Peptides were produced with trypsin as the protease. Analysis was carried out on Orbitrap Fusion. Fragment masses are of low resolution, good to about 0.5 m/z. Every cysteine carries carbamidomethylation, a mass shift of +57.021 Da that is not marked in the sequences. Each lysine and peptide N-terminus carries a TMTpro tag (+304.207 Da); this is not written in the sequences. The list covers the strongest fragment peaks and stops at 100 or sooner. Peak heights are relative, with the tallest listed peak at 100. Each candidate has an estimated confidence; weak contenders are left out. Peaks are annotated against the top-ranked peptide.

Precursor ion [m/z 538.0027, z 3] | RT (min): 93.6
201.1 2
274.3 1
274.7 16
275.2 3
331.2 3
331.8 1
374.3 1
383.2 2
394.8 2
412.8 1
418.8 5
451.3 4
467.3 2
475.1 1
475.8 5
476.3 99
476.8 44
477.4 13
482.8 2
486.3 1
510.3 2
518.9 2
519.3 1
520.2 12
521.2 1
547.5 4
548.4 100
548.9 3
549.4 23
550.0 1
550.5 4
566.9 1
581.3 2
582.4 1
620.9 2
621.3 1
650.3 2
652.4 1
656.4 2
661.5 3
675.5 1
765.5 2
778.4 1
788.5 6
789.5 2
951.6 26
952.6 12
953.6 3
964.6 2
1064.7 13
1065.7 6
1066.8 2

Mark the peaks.
y2 = 548.4, b5²⁺ = 476.3, b5 = 951.6, y2²⁺ = 274.7, b6 = 1064.7, b5 iso1 = 952.6, b4 = 788.5, b6 iso1 = 1065.7, y1 = 451.3, y3 = 661.5, y3²⁺ = 331.2, b4 iso1 = 789.5

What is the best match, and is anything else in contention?
QLELYLPK [99%]

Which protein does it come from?
Serpin family A member 5 (SERPINA5, A0A5F8AF89), residues 401 to 408 (shared; other genes: 2).

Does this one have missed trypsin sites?
No site was missed.